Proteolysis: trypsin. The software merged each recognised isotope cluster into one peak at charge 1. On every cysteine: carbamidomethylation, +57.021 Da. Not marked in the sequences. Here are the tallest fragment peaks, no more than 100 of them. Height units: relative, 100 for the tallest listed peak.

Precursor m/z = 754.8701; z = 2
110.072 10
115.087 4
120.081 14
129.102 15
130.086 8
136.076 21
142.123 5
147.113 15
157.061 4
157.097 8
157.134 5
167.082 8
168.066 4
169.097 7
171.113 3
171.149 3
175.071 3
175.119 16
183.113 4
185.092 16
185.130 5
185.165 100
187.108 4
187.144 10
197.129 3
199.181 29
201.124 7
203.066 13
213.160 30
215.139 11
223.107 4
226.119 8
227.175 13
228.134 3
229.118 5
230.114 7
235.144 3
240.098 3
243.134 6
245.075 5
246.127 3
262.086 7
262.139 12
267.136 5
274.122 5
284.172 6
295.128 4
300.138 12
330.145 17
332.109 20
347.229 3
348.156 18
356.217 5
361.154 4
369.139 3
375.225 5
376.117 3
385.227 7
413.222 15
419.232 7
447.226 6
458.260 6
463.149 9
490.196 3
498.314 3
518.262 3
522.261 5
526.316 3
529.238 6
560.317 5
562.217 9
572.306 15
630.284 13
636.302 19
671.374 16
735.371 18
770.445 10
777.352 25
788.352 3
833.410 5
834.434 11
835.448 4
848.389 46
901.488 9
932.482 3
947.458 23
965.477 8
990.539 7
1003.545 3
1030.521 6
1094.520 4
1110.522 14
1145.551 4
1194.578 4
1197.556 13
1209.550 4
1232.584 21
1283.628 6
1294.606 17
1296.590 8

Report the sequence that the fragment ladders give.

The precursor, m/z 754.8701 with charge state 2+, has neutral mass 1507.726 Da.

From a start of water plus a proton (19.018), the y ions read from the C-terminal end:
y1 147.113: +128.095 = K
y2 262.139: +115.026 = D
y3 375.225: +113.086 = L/I
y4 522.261: +147.036 = M(+15.99)
y5 636.302: +114.041 = N
y6 735.371: +99.069 = V
y7 834.434: +99.063 = V
y8 965.477: +131.043 = M
y9 1094.520: +129.043 = E
y10 1209.550: +115.030 = D
y11 1296.590: +87.040 = S
From the final y ion to the full peptide (MH+): 212.14 = possibly L/I + V (order not shown)

So far the sequence reads <212.14>SDEMVVNM[+15.9949]LDK, with masses in place of the unread parts. I and L are not distinguished.

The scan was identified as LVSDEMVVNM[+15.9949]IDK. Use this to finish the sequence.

LV accounts for the 212.14 gap (calc. 212.152).
Total: 1507.726 Da calculated, 1507.726 Da from the precursor.

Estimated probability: 99%
Fragment ions: a2 = 185.165, b2 = 213.160, y11-CH4SO = 1232.584, int SDE = 332.109, y5 = 636.302, y6 = 735.371, y6-CH4SO = 671.374, y1 = 147.113, y5-CH4SO = 572.306, y1-H2O = 129.102, y2 = 262.139, y7 = 834.434, y7-CH4SO = 770.445, int SDEM = 463.149, y8-CH4SO = 901.488, y11 = 1296.590, y1-NH3 = 130.086, y8 = 965.477, y4-CH4SO = 458.260, y9-CH4SO = 1030.521, y3 = 375.225, y4 = 522.261, y9 = 1094.520, int VNM[+15.9949] = 361.154, y10-CH4SO = 1145.551, y10 = 1209.550, int DEM = 376.117, int NM[+15.9949]ID = 490.196